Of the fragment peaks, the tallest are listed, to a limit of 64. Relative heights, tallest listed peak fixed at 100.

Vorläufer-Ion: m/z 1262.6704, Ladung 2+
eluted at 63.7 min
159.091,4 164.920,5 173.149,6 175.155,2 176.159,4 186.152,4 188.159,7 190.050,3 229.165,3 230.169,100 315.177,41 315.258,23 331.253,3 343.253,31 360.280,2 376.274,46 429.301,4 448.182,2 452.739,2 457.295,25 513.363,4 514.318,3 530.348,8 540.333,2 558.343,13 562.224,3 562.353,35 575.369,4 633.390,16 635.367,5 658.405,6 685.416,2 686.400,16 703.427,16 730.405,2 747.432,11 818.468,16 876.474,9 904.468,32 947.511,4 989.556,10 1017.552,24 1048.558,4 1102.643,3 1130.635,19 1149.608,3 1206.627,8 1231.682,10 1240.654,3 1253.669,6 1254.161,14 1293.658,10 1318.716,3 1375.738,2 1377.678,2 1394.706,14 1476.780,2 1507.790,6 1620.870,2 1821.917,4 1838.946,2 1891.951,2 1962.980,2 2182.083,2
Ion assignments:
159.091 → immonium W
230.169 → tag ion
315.258 → a1
343.253 → b1
376.274 → y1
429.301 → a2
448.182 → internal-TQW[Dioxidation]
457.295 → b2
530.348 → a3
540.333 → b3-H2O
558.343 → b3
562.224 → internal-NTQW[Dioxidation]
562.353 → y2
633.390 → y3
658.405 → a4
686.400 → b4
730.405 → y4-NH3
747.432 → y4
818.468 → y5
876.474 → a5
904.468 → b5
947.511 → y6
989.556 → a6
1017.552 → b6
1048.558 → y7
1102.643 → a7
1130.635 → b7
1149.608 → y8
1206.627 → y9
1231.682 → b8
1253.669 → precursor-H2O^2
1254.161 → precursor-NH3^2
1293.658 → y10
1318.716 → b9
1375.738 → b10
1377.678 → y11-NH3
1394.706 → y11
1476.780 → b11
1507.790 → y12
1620.870 → y13
1821.917 → y14-NH3
1838.946 → y14
1891.951 → b15
1962.980 → b16
2182.083 → y17
Proposed sequence: [TMT6plex]-INTQW[Dioxidation]LLTSGTTEANAWK[TMT6plex] [0.90]
Formula: C107[13C]8H180N26[15N]2O35 | Intensity explained: 83% | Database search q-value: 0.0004 | Order not fixed by the main ion series: none

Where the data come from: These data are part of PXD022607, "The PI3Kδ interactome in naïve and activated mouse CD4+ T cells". Organism: Mus musculus. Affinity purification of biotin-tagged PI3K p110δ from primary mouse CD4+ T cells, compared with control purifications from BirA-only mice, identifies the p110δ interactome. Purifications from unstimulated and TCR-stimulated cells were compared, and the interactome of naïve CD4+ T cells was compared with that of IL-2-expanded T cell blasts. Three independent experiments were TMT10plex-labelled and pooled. Sample details: material: CD4+ T cell blasts; extract: streptavidin affinity purification; mixed: p110δ-AviTag vs control pull-down, unstimulated vs TCR-stimulated. The enzyme used for digestion was trypsin. Setup: Q Exactive Plus, HCD.